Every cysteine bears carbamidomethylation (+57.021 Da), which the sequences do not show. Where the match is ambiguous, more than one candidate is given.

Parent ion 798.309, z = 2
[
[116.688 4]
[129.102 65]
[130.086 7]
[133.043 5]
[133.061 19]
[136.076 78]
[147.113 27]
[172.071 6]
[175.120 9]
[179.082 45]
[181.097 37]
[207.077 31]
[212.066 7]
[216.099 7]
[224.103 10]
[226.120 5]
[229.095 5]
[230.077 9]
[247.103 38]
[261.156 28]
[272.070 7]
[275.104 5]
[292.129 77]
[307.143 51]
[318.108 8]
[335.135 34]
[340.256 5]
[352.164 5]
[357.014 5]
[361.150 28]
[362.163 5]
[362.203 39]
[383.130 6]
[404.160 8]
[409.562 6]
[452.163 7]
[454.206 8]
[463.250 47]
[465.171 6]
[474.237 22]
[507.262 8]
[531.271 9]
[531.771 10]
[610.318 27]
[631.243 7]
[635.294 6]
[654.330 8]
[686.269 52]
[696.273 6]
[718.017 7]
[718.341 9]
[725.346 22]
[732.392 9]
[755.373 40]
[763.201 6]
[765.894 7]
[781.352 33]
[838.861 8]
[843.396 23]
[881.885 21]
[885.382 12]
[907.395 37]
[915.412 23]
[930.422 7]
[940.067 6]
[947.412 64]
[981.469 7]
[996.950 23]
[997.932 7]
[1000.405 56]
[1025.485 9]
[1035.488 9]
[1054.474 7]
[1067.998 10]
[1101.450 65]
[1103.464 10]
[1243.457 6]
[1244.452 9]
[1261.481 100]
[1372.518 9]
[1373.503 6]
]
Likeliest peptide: (carb)-YQCTDCDFTTNK [high, 99%]
Mods: carbamylation on the N-terminus | Chemical formula: C64H94N18O26S2 | Theoretical neutral mass: 1594.6028 Da | Taxon: Homo sapiens | Precursor neutral mass: 1594.603 Da | Stretches of unproven order: none
Fragment matches:
147.113  y1
261.156  y2
362.203  y3
463.250  y4
610.318  y5
725.346  y6
885.382  y7
1000.405  y8
1101.450  y9
1261.481  y10
631.243  y10^2
207.077  b1
335.135  b2
129.102  y1-H2O
130.086  y1-NH3
1244.452  y10-NH3
1372.518  y11-NH3
686.269  y11-H2O^2
318.108  b2-NH3
179.082  a1
307.143  a2
216.099  int(TN)
133.043  Imm-C(cam)
136.076  Imm-Y

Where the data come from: The specimen is from Homo sapiens. Recorded for this sample: strain: U2OS; treatment: hydroxyurea; time: 2 h; extract: His10-SUMO-2 conjugate purification (denaturing). Protease: trypsin. Precursor fragmentation: HCD.